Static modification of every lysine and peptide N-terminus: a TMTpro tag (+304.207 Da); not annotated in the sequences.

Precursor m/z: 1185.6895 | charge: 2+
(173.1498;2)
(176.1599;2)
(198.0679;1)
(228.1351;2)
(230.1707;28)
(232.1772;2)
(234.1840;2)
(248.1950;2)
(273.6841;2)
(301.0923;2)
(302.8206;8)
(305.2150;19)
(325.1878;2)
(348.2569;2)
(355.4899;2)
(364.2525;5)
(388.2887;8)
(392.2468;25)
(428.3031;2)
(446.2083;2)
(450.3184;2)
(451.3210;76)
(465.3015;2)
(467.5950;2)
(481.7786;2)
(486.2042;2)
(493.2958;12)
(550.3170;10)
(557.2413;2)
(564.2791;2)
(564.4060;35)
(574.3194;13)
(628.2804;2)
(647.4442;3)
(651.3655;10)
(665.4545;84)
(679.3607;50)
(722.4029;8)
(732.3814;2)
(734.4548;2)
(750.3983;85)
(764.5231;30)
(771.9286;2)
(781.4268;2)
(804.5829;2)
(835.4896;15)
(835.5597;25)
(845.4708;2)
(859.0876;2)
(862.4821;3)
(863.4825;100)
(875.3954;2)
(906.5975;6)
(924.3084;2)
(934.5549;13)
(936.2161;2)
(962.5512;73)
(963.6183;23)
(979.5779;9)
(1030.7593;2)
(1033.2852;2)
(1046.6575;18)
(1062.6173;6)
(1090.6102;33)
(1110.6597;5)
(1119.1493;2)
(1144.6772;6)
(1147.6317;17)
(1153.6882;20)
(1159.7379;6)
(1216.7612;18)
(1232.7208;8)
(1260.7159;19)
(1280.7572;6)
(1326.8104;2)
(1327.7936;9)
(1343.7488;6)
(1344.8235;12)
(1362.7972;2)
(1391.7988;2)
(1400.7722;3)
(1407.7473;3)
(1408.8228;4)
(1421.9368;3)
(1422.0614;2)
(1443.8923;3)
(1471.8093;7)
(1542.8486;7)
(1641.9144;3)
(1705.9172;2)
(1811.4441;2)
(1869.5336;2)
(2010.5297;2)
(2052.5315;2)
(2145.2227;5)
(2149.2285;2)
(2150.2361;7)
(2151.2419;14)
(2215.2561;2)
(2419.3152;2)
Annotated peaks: 863.48 (b6), 750.40 (b5), 665.45 (y3), 451.32 (y1), 962.55 (b7), 679.36 (b4), 564.41 (y2), 1090.61 (b8), 764.52 (y4), 392.25 (b1), 835.56 (y5), 963.62 (y7), 1153.69 (p-64(2+)), 305.22 (intact tag), 1260.72 (b10), 1046.66 (y8-64), 1216.76 (y10-64), 1147.63 (b9), 835.49 (a6), 934.55 (a7), 493.30 (b2), 1344.82 (y11-64), 651.37 (a4), 550.32 (b3), 722.40 (a5), 1232.72 (a10), 1542.85 (b14-64), 1471.81 (b13-64), 1062.62 (a8), 906.60 (y6), 1159.74 (y9-64), 1280.76 (y10), 1343.75 (b11-64), 364.25 (a1), 1110.66 (y8), 1408.82 (y11), 647.44 (y3-18), 1641.91 (b15-64), 1407.75 (b11), 1443.89 (y12-64), 1400.77 (b12-64), 1705.92 (b15), 446.21 (int(QGLM[Oxidation])), 845.47 (b6-18), 228.14 (int(VQ)), 1391.80 (y11-17), 732.38 (b5-18), 465.30 (a2)
Peptide matches: {"STGEALVQGLM[Oxidation]GAAVTLK": 0.99}
Formula: C91[13C]14H182N22[15N]4O32S
Error: +6.7 ppm
Cleavages seen: 17 of 17
From protein: Ubiquinone biosynthesis protein COQ9, mitochondrial (Coq9, Q8K1Z0)
Residues: 287-304
Observed mass: 2369.364 Da
Order not fixed by the main ion series: none

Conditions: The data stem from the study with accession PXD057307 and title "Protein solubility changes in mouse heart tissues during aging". Taxon: Mus musculus. The sample: material: heart tissue; fraction: 31. Proteins were digested with trypsin. The measurements used Q Exactive HF as the mass spectrometer and HCD for fragmentation.